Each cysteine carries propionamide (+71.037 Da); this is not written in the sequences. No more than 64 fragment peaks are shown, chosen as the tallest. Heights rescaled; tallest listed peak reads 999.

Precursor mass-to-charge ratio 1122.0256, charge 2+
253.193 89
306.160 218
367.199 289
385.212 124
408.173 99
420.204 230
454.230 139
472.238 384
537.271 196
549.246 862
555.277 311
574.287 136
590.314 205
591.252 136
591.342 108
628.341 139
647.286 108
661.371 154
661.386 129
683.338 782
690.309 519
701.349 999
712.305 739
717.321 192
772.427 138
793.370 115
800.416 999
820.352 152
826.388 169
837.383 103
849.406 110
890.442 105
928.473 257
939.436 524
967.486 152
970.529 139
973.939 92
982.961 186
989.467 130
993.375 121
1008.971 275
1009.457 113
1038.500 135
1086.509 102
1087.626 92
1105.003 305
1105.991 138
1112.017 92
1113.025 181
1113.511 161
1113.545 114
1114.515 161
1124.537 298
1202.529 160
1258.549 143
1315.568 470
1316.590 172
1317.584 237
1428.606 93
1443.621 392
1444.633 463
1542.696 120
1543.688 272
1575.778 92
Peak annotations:
690.309 y6
993.375 y8 +CE
1087.626 b11
970.529 b10-H2O
1113.025 precursor-H2O²⁺
1113.511 precursor-NH3²⁺
Peptide call: LAIQAYGASIVYCEPSDESR
Confidence: 60%
Lower-ranked matches: EAPPGEPGPRKGYSCPECAR (15%)

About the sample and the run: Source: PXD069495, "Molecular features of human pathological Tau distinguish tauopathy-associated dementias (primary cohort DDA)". Taxon: Homo sapiens. Experimental condition: material: cerebral cortex; clinical group: Alzheimer disease; extract: sarkosyl-insoluble fraction. The digesting enzyme was trypsin. Acquisition instrument: timsTOF Pro.